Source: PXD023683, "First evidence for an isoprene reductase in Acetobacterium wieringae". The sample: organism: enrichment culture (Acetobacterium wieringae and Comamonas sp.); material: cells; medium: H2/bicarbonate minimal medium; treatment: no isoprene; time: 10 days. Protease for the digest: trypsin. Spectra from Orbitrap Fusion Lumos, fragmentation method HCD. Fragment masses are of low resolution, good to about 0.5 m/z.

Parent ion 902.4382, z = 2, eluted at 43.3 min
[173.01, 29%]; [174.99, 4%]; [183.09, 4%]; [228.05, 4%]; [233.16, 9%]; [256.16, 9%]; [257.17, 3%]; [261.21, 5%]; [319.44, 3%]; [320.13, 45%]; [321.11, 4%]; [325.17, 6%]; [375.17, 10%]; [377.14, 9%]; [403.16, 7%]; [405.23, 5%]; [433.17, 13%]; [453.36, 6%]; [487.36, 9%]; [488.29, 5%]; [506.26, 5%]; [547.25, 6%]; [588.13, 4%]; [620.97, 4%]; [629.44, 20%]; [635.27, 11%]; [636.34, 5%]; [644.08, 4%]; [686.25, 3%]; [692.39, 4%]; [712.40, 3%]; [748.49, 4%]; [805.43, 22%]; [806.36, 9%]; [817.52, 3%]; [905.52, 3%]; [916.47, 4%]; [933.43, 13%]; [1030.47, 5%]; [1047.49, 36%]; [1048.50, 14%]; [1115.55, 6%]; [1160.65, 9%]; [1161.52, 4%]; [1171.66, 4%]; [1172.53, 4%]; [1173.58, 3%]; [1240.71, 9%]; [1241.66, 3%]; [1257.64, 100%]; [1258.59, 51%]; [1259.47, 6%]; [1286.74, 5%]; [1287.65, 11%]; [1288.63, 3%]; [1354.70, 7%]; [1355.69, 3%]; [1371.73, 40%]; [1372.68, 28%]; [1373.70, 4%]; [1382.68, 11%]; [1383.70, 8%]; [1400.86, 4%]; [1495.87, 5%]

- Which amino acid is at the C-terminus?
  Arginine, R.

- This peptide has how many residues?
  Residues: 15.

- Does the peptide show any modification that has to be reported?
  Yes. What should be reported: carbamylation on the N-terminus.

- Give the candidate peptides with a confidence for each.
  (+43.01)-EFINPINQGIEEAMR (prob. 90%)

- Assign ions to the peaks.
  y1 = 174.99, y3 = 377.14, y4 = 506.26, y5 = 635.27, y6 = 748.49, y7 = 805.43, y7++ = 403.16, y8 = 933.43, y9 = 1047.49, y10 = 1160.65, y11 = 1257.64, y11++ = 629.44, y12 = 1371.73, y12++ = 686.25, b1 = 173.01, b2 = 320.13, b3 = 433.17, b4 = 547.25, y8-NH3 = 916.47, y9-NH3 = 1030.47, y12-NH3 = 1354.70, a3 = 405.23, y5 M+1 = 636.34, y7 M+1 = 806.36, y9 M+1 = 1048.50, y10 M+1 = 1161.52, y11 M+1 = 1258.59, y12-NH3 M+1 = 1355.69, y12 M+1 = 1372.68

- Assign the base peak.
  The ion y11 gives the peak at m/z 1257.64; it corresponds to the last 11 residues (PINQGIEEAMR), charge 1+.

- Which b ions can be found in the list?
  b1, b2, b3 and b4.